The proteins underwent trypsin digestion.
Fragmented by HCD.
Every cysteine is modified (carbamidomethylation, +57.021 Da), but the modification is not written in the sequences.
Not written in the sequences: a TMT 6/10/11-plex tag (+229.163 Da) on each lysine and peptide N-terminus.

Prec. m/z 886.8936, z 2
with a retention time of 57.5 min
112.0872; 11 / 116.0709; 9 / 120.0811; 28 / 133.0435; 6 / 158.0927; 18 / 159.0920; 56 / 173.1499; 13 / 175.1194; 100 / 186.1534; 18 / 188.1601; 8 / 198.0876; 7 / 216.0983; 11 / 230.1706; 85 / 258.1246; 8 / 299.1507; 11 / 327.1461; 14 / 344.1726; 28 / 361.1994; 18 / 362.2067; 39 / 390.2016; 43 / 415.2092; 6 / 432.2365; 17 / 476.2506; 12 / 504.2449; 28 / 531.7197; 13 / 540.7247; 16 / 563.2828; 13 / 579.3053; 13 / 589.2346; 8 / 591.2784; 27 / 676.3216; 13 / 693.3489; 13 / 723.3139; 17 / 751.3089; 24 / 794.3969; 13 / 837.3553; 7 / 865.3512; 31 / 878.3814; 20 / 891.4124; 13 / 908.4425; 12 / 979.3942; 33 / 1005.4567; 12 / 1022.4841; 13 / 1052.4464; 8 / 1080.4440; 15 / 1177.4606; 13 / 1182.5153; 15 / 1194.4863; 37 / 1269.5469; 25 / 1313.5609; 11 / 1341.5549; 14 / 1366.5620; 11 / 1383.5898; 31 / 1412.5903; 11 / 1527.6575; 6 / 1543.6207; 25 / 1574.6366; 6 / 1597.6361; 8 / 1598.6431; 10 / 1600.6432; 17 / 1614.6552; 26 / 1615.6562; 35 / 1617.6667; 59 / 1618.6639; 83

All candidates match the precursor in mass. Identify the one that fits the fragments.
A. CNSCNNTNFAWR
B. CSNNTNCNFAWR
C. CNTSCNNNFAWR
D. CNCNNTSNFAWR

A = CNSCNNTNFAWR.

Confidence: almost certain
Fragment assignments: 175.12 = y1 | 230.17 = whole tag | 159.09 = imm(W) | 390.20 = b1 | 362.21 = a1 | 1194.49 = b8 | 979.39 = b6 | 865.35 = b5 | 1383.59 = y11 | 504.24 = b2 | 120.08 = imm(F) | 344.17 = y2-NH3 | 591.28 = b3 | 1269.55 = y10 | 751.31 = b4 | 878.38 = parent-NH3++ | 158.09 = y1-NH3 | 361.20 = y2 | 432.24 = y3 | 723.31 = a4 | 1182.52 = y9 | 1080.44 = b7 | 1341.55 = b9 | 693.35 = y5 | 579.31 = y4 | 1022.48 = y8 | 891.41 = y7-NH3 | 794.40 = y6 | 1177.46 = b8-NH3 | 563.28 = a3 | 676.32 = y5-NH3 | 476.25 = a2 | 1005.46 = y8-NH3 | 908.44 = y7 | 216.10 = internal NT | 1366.56 = y11-NH3 | 1412.59 = b10 | 1313.56 = a9 | 112.09 = imm(R-NH3) | 258.12 = internal AW | 1052.45 = a7 | 837.36 = a5 | 198.09 = internal NT-H2O | 133.04 = imm(C(cam)) | 415.21 = y3-NH3